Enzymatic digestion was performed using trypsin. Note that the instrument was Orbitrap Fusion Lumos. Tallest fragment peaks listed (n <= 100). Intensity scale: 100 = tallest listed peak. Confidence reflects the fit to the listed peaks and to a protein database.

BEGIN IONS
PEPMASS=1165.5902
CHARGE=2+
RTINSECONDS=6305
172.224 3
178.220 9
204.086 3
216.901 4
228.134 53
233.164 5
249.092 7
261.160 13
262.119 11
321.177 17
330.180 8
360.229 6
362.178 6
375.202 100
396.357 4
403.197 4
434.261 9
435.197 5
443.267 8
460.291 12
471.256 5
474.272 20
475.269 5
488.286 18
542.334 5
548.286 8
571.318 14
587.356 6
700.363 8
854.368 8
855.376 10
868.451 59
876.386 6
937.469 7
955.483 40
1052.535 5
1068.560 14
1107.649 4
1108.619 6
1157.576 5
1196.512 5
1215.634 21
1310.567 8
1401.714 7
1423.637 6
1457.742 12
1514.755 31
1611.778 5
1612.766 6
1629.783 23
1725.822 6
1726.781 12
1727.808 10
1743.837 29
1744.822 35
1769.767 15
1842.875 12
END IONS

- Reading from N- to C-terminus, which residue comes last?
  K, lysine.

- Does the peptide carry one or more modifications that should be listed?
  Yes, as follows: deamidation on N7.

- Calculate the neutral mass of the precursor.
  Neutral mass = 2 × (m/z − 1.00728) = 2329.166 Da.

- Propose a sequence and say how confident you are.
  1. INFLVNN[+0.9840]GGGQFLSPAEHISSK [0.98]

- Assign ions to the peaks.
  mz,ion
321.18,y3
434.26,y4
571.32,y5
700.36,y6
868.45,y8
955.48,y9
1068.56,y10
1215.63,y11
1457.74,y14
1514.76,y15
1629.78,y16
1743.84,y17
228.13,b2
375.20,b3
488.29,b4
587.36,b5
937.47,y9-H2O
1611.78,y16-H2O
1612.77,y16-NH3
1725.82,y17-H2O
471.26,b4-NH3
460.29,a4
233.16,int(FL-CO)
261.16,int(FL)
262.12,int(NF)
360.23,int(FLV)
435.20,int(PAEH)
474.27,int(NFLV)
548.29,int(PAEHI)

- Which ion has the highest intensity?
  The signal at m/z 375.202 is annotated b3: the first 3 residues (INF), charge 1+.

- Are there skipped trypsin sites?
  The peptide contains none.